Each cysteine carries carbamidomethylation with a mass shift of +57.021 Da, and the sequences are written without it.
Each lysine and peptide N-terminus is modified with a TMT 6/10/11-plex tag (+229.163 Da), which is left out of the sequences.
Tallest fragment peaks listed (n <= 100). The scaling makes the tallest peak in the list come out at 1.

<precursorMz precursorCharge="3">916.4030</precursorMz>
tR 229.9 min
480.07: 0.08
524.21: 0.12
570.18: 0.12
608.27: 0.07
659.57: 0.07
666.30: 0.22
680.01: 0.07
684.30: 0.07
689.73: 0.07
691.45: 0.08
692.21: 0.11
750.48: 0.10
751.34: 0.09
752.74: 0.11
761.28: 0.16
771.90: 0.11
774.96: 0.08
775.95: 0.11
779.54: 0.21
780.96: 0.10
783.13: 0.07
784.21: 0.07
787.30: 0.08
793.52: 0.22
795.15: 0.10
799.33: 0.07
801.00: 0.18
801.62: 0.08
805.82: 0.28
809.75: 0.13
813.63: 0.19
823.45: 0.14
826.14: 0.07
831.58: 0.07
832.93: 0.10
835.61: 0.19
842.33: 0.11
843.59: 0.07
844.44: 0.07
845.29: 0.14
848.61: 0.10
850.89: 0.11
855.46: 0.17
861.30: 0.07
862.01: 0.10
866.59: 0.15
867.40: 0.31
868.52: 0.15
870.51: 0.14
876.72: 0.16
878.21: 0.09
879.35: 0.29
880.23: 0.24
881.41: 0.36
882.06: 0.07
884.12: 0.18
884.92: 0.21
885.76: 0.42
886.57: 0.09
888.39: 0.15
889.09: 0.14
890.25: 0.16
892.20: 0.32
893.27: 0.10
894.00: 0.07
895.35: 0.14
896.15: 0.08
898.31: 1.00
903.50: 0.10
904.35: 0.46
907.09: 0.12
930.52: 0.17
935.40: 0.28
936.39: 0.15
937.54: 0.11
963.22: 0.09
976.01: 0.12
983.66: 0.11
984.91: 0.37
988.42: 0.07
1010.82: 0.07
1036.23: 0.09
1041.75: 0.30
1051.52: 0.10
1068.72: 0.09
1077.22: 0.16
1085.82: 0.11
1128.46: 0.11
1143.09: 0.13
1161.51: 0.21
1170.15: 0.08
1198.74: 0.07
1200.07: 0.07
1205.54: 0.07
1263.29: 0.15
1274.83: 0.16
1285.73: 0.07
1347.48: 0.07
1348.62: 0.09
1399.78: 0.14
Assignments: y5 = 480.07; y7 = 666.30; y8 = 779.54; y13 = 1348.62; b5 = 823.45; b7 = 1051.52; b9 = 1285.73; b10 = 1399.78; b12++ = 805.82; b13++ = 885.76; b14++ = 935.40; b15++ = 984.91; b16++ = 1041.75; b17++ = 1077.22; b19++ = 1170.15; b21++ = 1263.29
Hits:
#1 SEFDDIDM[Oxidation]SNPNCVVIADAGEGF | highly likely
Modifications: oxidation on M8
Chemical formula: C113[13C]4H176N27[15N]O44S2
Monoisotopic mass: 2746.1941 Da
Mass error: -2.5 ppm
Backbone bonds with an ion: 13 of 22
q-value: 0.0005
Neutral mass: 2746.187 Da
Specificity: one end was not made by the enzyme
Order not shown by the fragments: S1-D5, I6-D7, M8-S9, P11-N12, G20-E21, G22-F23

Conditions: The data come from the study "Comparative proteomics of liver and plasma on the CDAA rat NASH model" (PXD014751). The sample was prepared from Rattus norvegicus. Proteolytic enzyme: trypsin. The measurements used Orbitrap Fusion Lumos as the mass spectrometer and CID for fragmentation. MS2 resolution: low (0.5 m/z tolerance).